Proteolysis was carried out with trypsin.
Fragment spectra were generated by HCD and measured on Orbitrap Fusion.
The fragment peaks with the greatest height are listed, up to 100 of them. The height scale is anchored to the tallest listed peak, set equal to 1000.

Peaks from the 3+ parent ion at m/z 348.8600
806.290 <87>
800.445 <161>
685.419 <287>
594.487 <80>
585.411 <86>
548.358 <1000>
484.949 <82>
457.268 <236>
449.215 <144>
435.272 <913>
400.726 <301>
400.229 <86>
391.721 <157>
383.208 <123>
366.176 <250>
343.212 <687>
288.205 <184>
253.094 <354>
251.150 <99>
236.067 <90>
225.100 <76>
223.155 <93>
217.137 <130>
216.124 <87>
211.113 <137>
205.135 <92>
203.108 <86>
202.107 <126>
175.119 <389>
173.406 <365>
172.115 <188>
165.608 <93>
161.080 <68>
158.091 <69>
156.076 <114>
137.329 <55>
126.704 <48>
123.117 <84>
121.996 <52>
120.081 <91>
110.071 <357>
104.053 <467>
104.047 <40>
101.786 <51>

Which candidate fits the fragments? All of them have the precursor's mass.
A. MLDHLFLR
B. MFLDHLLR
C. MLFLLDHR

Option: A; peptide: MLDHLFLR.

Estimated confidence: 0.99
Ions assigned:
* 104.053 = imm M
* 110.071 = imm H
* 120.081 = imm F
* 158.091 = y1-NH3
* 175.119 = y1
* 217.137 = a2
* 223.155 = internal-HL-CO
* 225.100 = internal-DH-CO
* 251.150 = internal-HL
* 253.094 = internal-DH
* 288.205 = y2
* 343.212 = y5 2+
* 366.176 = internal-LDH
* 391.721 = y6-H2O 2+
* 400.726 = y6 2+
* 435.272 = y3
* 457.268 = y7 2+
* 548.358 = y4
* 685.419 = y5
* 800.445 = y6